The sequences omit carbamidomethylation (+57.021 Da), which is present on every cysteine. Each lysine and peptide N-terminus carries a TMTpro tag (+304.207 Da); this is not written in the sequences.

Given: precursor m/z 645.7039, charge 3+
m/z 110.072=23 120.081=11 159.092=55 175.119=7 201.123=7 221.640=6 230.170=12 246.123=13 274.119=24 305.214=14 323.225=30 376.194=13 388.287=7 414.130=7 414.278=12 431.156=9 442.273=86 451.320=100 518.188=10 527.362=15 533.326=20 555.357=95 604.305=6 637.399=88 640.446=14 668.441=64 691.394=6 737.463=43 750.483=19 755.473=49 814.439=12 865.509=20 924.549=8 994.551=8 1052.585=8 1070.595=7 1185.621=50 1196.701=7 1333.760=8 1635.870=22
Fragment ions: 110.072: immonium H; 159.092: immonium W; 201.123: internal IS; 221.640: b1++; 246.123: internal SW-CO; 274.119: internal SW; 305.214: tag ion; 414.278: a1+; 431.156: internal WED; 442.273: b1+; 451.320: y1+; 518.188: internal SWED; 527.362: a2+; 555.357: b2+; 637.399: y2+; 640.446: a3+; 668.441: b3+; 737.463: b4-H2O+; 750.483: y3+; 755.473: b4+; 865.509: y4+; 994.551: y5+; 1052.585: b6-H2O+; 1070.595: b6+; 1185.621: b7+
Peptide candidates:
1) HIISWEDLWK | 99%
Modified residues: only the fixed ones | Mass error: -0.6 ppm | Intensity explained: 83% | Observed mass: 1934.090 Da | Residues the ladder does not order: none

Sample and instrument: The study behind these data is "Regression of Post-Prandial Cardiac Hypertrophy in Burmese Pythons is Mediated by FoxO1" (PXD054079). Organism(s): Python bivittatus. Sample details: material: heart ventricle tissue; mixed: pooled feeding timepoints (TMT multiplex). Cleaved with trypsin. The instrument was Q Exactive HF-X. Processing: isotope clusters collapsed and converted to charge 1; other peaks left as measured.